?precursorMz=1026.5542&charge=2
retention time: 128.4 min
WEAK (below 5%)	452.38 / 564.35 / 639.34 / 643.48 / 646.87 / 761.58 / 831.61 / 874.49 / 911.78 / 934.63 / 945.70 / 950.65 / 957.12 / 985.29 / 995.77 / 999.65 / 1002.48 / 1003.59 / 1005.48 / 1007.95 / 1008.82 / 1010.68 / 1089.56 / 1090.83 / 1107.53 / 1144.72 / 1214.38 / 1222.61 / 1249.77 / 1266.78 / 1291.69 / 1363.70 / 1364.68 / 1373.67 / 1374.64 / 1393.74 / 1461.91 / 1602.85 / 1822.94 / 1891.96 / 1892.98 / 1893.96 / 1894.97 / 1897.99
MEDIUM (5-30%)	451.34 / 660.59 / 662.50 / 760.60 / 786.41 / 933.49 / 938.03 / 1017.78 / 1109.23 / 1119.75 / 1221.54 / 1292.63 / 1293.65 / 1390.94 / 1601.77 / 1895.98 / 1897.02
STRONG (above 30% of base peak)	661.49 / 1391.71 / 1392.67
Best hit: [TMTpro]-SC[Carbamidomethyl]SFFSSNAVPLK[TMTpro]
Assignment confidence: 99%
Other candidates: none
Formula: C80[13C]14H148N18[15N]4O26S
Matched intensity: 79%
Cleavages seen: 9 of 12
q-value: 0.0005
Protein: Phosphatidylinositol 4-phosphate 3-kinase C2 domain-containing subunit alpha (PIK3C2A, O00443)
Residues: 1108-1120
Taxon: Homo sapiens
Interpreted peaks: 451.34 -> y1, 564.35 -> y2, 661.49 -> y3, 760.60 -> y4, 831.61 -> y5, 945.70 -> y6, 1119.75 -> y8, 1266.78 -> y9, 639.34 -> b3, 786.41 -> b4, 933.49 -> b5, 1107.53 -> b7, 1221.54 -> b8, 1292.63 -> b9, 1391.71 -> b10, 1601.77 -> b12, 643.48 -> y3-18, 1002.48 -> b6-18, 1089.56 -> b7-18, 1373.67 -> b10-18, 1374.64 -> b10-17, 1363.70 -> a10, 1017.78 -> p-18^2, 452.38 -> y1 13C, 662.50 -> y3 13C, 761.58 -> y4 13C, 934.63 -> b5 13C, 1222.61 -> b8 13C, 1293.65 -> b9 13C, 1392.67 -> b10 13C, 1602.85 -> b12 13C

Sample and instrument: Biological source: Homo sapiens. Experimental condition: strain: HEK293A; material: cells; extract: streptavidin pulldown of biotinylated proteins; multiplexed conditions: Galphaq(Q209L)-TurboID, Galphaq(wild type)-TurboID, TurboID-CaaX control. Digestion was done with trypsin. Run on Orbitrap Fusion, fragmented with CID. The fragment scans are low resolution (about ±0.5 m/z).